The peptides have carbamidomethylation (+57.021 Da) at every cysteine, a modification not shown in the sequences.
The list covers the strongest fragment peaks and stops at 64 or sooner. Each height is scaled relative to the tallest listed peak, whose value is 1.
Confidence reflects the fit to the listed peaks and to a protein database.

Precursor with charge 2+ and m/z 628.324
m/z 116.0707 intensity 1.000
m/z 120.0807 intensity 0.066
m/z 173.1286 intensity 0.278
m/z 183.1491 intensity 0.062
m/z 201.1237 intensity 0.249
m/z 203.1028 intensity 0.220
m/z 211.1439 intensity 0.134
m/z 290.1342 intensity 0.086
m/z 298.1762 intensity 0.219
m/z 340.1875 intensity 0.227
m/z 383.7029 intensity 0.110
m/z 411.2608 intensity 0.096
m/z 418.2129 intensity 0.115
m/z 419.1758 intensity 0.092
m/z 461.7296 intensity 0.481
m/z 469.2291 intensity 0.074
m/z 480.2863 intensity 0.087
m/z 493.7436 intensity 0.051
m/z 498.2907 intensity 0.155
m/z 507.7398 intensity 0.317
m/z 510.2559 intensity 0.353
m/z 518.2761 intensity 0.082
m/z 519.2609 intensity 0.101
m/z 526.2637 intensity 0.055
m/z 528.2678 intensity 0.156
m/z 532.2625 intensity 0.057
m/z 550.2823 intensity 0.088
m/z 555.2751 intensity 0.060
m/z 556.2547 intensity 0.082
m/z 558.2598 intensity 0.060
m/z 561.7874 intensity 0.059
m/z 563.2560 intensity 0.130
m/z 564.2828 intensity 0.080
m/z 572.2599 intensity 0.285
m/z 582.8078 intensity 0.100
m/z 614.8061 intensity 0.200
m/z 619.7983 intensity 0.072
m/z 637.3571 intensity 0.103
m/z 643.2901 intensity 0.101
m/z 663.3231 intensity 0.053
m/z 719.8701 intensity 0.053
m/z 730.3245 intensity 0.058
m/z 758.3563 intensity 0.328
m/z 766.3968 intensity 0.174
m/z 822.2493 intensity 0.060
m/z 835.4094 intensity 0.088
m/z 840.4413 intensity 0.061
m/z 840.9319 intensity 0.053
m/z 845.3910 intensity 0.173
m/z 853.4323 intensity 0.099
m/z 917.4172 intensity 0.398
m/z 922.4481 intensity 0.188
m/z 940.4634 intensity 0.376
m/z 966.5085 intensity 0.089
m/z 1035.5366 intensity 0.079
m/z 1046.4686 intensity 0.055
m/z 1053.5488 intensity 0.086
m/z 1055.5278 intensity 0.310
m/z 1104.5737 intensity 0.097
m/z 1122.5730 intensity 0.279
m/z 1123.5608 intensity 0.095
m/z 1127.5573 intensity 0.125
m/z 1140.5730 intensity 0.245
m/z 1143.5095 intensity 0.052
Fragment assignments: y1 +P (116.0707); y2 +S (203.1028); y3 +S (290.1342); y4 +E (419.1758); y5 +L (532.2625); y7 +PE (758.3563); y8 +S (845.3910); y10 +PL (1055.5278); b2 +SL (201.1237); b3 +P (298.1762); b4 +L (411.2608); b5 +S (498.2907); b9 (966.5085); b10 +S (1053.5488); b11 +S (1140.5730); y6-H2O (643.2901); y9-H2O (940.4634); b5-H2O (480.2863); b10-H2O (1035.5366); b11-H2O (1122.5730); a2 (173.1286); internal LP-CO (183.1491); internal LP (211.1439); internal PEL (340.1875); internal PELE (469.2291); internal PLSPEL (637.3571)
Peptide candidates:
* SLPLSPELESSP [99%]
Elemental formula: C55H90N12O21 | Calculated mass: 1254.6343 Da | Matched intensity: 52% | Stretches of unproven order: S1-L2, P6-E7

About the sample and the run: Sample details: run type: standard. Fragmentation: HCD. Origin: chemical peptide synthesis.